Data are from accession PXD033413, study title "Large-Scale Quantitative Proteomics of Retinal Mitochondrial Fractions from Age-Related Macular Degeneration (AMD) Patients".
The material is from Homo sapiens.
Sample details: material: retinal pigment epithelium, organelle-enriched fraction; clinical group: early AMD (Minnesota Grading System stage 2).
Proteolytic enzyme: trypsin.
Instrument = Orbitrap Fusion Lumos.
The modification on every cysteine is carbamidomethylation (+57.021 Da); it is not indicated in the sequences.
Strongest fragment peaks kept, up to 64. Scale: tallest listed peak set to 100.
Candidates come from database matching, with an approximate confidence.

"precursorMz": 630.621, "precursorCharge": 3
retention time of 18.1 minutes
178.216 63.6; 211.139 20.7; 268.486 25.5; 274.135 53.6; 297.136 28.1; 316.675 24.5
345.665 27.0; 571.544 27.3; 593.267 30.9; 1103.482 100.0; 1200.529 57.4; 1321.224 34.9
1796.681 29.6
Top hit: ERFAWALAMAGEDFEF (confidence 60%); else another sequence or form (confidence 40%)
What each peak is:
1200.529 y11
345.665 b5(2+)